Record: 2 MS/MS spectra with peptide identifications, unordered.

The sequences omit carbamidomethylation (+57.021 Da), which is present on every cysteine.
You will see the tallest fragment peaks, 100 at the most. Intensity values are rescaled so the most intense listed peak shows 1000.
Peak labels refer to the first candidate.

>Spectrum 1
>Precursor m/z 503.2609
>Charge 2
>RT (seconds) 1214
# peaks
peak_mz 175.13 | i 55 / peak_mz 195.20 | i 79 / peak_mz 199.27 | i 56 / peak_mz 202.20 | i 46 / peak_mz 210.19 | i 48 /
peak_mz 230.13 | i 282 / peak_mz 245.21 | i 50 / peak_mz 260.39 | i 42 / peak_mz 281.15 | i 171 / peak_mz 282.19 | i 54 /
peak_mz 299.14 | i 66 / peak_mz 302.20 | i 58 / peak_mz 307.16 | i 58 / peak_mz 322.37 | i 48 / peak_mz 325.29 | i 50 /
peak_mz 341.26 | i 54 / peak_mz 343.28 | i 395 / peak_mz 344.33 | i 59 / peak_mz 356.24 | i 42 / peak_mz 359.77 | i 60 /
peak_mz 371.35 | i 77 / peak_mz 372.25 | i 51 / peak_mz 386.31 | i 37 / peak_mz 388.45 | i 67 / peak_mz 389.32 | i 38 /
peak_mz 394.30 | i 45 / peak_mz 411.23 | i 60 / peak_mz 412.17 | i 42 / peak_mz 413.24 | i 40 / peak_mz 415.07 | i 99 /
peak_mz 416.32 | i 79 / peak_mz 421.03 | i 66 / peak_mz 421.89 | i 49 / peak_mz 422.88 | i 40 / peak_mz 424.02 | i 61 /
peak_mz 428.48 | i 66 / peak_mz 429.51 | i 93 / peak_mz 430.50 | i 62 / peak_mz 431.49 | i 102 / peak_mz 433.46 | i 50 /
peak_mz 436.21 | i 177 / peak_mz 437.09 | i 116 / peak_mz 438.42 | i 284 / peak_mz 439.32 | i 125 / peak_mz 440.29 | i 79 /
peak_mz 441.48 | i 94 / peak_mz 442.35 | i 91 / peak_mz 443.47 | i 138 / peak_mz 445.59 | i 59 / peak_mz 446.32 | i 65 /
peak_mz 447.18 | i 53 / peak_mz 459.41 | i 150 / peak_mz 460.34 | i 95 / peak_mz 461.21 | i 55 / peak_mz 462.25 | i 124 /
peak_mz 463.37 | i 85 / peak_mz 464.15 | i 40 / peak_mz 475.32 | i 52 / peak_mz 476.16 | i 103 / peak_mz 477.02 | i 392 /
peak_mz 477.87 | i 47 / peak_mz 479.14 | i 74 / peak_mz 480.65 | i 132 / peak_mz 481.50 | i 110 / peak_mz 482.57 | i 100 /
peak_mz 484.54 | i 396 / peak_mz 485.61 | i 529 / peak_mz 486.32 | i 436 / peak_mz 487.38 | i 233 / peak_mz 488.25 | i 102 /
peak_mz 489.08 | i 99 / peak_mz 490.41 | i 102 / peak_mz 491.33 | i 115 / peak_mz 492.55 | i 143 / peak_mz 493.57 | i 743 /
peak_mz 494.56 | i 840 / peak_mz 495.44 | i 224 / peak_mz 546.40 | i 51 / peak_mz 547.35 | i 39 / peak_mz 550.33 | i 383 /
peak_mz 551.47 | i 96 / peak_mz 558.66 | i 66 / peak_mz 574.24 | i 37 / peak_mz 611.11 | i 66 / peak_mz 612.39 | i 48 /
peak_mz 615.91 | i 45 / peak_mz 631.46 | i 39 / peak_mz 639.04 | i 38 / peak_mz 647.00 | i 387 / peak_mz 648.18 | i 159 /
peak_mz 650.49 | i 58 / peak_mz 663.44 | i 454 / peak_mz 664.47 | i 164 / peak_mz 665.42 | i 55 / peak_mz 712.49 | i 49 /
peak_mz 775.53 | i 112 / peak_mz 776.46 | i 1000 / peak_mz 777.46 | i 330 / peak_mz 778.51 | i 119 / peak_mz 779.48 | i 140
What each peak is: [(175.13, "y1"), (202.20, "a2"), (230.13, "b2"), (325.29, "b3-H2O"), (343.28, "b3"), (436.21, "y3"), (438.42, "b4-H2O"), (494.56, "precursor-H2O++"), (550.33, "y4"), (551.47, "y4 M+1"), (663.44, "y5"), (664.47, "y5 M+1"), (776.46, "y6"), (777.46, "y6 M+1")]
Ranking:
1. TQLLNNM(ox)R	99%

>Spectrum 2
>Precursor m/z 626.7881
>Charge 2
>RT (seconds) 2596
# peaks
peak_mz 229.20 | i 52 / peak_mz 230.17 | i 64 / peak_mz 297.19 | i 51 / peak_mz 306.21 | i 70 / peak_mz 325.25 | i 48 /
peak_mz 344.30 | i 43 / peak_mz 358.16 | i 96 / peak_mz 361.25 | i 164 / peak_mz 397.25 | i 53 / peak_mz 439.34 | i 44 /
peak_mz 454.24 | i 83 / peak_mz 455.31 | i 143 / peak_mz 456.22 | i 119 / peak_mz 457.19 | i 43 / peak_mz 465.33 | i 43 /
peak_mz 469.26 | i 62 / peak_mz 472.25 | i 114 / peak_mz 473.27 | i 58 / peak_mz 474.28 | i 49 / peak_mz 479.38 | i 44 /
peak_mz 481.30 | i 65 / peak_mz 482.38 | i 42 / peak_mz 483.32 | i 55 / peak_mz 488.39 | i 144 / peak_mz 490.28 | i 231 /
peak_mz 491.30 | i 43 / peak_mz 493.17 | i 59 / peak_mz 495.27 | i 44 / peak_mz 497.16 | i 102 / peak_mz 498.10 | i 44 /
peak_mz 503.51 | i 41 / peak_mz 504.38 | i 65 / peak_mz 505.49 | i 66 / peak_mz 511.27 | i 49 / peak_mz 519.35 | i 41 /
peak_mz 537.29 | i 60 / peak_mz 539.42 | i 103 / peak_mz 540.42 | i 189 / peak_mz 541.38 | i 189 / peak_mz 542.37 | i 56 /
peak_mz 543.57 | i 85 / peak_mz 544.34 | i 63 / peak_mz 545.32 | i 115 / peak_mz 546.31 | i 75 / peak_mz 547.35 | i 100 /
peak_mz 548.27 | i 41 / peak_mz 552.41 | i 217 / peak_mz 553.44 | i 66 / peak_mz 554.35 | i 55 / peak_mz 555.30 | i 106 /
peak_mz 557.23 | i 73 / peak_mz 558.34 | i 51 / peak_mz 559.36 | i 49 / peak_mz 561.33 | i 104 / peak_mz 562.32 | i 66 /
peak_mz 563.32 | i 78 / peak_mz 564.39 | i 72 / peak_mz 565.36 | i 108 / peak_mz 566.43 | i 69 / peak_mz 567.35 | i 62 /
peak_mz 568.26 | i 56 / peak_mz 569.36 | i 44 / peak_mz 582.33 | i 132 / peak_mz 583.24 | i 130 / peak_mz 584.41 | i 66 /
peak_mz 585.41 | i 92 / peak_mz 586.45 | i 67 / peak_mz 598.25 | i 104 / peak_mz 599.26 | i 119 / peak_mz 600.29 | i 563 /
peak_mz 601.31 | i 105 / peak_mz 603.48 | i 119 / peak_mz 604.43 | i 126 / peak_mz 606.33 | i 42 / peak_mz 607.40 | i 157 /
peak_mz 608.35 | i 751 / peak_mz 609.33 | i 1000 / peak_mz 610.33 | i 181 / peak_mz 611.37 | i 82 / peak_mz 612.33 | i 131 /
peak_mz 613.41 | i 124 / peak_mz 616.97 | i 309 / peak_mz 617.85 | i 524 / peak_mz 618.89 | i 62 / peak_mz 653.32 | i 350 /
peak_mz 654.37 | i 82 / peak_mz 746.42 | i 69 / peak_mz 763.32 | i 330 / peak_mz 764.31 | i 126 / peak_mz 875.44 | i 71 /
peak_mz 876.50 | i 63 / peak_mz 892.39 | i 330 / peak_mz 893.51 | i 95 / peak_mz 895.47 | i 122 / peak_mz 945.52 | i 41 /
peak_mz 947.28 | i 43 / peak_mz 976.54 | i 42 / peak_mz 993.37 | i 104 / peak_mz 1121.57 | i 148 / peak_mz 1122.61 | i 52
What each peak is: [(229.20, "b2"), (344.30, "y3-NH3"), (358.16, "b3"), (361.25, "y3"), (454.24, "b4-H2O"), (472.25, "b4"), (490.28, "y4"), (491.30, "y4 M+1"), (582.33, "b5-H2O"), (600.29, "b5"), (601.31, "b5 M+1"), (617.85, "precursor-H2O++"), (653.32, "y5"), (654.37, "y5 M+1"), (746.42, "b6-NH3"), (763.32, "b6"), (764.31, "b6 M+1"), (875.44, "b7-NH3"), (892.39, "b7"), (893.51, "b7 M+1"), (895.47, "y7"), (993.37, "b8"), (1121.57, "b9"), (1122.61, "b9 M+1")]
Ranking:
1. DIENQYETQI	99%

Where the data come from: This one is from Homo sapiens. Sample details: strain: HEK293T; material: cells; extract: anti-HA immunoprecipitate. Enzyme: trypsin. The spectra come from LTQ Orbitrap Elite, and fragmentation was by CID. MS2 resolution: low (0.5 m/z tolerance).